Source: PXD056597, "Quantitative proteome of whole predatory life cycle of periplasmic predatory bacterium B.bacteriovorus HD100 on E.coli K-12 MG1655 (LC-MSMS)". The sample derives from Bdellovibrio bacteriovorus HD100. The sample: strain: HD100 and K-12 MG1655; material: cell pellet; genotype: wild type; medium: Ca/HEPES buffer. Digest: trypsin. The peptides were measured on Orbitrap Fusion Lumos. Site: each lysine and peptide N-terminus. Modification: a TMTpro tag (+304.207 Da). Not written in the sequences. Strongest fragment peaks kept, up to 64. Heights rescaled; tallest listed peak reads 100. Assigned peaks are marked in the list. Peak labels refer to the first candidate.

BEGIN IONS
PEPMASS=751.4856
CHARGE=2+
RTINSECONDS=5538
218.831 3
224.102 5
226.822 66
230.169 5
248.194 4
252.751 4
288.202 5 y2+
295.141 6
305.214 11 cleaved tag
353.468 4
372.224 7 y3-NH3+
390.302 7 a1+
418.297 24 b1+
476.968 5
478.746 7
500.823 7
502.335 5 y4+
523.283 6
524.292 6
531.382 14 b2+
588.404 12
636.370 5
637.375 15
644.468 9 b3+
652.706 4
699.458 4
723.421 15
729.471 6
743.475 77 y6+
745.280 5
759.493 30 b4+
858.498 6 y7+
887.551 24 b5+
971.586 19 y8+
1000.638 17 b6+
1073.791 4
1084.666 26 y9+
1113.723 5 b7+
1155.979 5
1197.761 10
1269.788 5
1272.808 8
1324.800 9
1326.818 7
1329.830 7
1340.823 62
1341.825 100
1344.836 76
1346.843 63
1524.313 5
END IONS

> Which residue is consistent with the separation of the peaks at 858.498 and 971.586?
The match is leucine or isoleucine (L/I): gap 113.088, residue mass 113.084.

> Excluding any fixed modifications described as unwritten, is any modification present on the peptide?
No, none to report.

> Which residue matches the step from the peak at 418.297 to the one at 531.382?
The residue mass of leucine or isoleucine (L/I) is 113.084, which matches the gap of 113.085.

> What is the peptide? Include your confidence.
  LLLDQLITLR | 0.99